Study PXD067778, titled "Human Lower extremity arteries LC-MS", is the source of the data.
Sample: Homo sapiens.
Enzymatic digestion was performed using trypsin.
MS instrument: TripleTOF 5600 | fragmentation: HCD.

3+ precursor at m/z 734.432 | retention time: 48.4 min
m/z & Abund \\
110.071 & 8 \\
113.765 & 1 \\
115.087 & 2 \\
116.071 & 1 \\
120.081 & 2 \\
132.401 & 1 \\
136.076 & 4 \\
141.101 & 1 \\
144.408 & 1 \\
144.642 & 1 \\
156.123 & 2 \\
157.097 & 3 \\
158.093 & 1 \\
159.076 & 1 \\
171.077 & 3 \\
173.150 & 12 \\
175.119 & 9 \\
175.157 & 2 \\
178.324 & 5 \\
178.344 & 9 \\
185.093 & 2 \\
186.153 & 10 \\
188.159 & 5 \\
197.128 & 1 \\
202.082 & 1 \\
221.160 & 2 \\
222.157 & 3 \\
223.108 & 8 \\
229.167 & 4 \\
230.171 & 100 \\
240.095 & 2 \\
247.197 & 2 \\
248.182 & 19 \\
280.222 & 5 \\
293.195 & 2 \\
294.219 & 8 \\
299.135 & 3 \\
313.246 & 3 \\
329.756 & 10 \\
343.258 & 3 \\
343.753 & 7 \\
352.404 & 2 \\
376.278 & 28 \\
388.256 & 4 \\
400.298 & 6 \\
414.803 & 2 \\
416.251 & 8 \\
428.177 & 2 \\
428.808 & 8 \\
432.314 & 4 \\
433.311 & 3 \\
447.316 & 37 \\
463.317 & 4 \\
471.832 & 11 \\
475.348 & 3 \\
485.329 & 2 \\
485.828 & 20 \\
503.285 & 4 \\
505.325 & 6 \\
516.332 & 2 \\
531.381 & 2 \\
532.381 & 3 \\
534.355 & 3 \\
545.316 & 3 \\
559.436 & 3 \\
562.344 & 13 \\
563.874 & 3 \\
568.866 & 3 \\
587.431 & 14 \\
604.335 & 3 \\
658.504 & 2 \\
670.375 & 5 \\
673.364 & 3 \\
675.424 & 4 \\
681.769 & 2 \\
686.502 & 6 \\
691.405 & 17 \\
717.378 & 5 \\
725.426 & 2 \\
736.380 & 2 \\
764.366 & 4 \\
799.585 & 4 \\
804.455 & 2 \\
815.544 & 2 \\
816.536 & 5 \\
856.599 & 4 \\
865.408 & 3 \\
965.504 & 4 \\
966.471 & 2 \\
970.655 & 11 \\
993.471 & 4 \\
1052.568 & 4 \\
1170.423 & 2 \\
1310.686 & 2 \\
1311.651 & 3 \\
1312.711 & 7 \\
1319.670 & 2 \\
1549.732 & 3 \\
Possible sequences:
* (+229.16)-K(+229.16)VLGNPSNEELN(+0.98)AK(+229.16), probability 99%
PTMs: a TMT 6/10/11-plex tag on the N-terminus, a TMT 6/10/11-plex tag on K1, deamidation on N12 and a TMT 6/10/11-plex tag on K14; Calculated monoisotopic mass: 2200.2672 Da; Protein match: Myosin light chain 1/3, skeletal muscle isoform (MYL1, P05976); Position in protein: 93-106; Residues whose order the peaks leave open: S7-E10
Ions assigned: cleaved tag = 230.17, y2 = 447.32, y1 = 376.28, b5²⁺ = 485.83, b1 = 587.43, y3 = 562.34, b5 = 970.66, b4²⁺ = 428.81, b1²⁺ = 294.22, b2²⁺ = 343.75, b3²⁺ = 400.30, b2 = 686.50, y4 = 675.42, b4 = 856.60, b3 = 799.59, b7-H2O²⁺ = 568.87, y3-NH3 = 545.32, b6²⁺ = 534.36, a1 = 559.44, int NPS = 299.14, a2 = 658.50, int PSNE = 428.18